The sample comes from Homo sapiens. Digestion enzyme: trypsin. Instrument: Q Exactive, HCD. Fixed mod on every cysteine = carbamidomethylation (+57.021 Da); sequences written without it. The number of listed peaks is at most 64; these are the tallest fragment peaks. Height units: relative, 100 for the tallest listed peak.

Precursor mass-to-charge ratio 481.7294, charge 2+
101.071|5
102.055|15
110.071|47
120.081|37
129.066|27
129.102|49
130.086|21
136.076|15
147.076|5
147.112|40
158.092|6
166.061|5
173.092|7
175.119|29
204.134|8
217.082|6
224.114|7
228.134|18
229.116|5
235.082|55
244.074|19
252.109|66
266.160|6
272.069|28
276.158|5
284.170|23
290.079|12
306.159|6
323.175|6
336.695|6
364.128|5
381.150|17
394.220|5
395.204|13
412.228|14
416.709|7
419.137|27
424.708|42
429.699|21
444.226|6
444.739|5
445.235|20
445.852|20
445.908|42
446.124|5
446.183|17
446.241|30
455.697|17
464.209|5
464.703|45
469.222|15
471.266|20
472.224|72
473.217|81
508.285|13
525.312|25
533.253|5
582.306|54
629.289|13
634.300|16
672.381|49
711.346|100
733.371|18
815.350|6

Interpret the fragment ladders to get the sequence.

A precursor at m/z 481.7294 with charge 2+ means a neutral mass of 961.444 Da.

y series, C-terminal end first, starting from the mass of water plus a proton (19.018):
y1 175.119: +156.101 = R
y2 306.159: +131.040 = M
y3 469.222: +163.063 = Y
y4 582.306: +113.084 = L/I
y5 711.346: +129.040 = E
Between the last y ion and the whole peptide (MH+): 251.11 = possibly H + N

b ions read from the N-terminal end; the starting point is a proton (1.007):
b2 252.109: +251.102 = possibly H + N
b3 381.150: +129.041 = E

Result: [gap 251.102]ELYMR, incomplete where a mass is shown. Mass does not tell L from I, so L stands for either.

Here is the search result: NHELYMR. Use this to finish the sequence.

- NH: calculated 251.102, observed 251.102
Total: 961.444 Da calculated, 961.444 Da from the precursor.

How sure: 0.99
Ion assignments:
  102.055 imm. E
  110.071 imm. H
  136.076 imm. Y
  158.092 y1-17
  175.119 y1
  224.114 a2
  235.082 b2-17
  252.109 b2
  306.159 y2
  364.128 b3-17
  381.150 b3
  424.708 y6^2+
  469.222 y3
  473.217 p-17^2+
  582.306 y4
  711.346 y5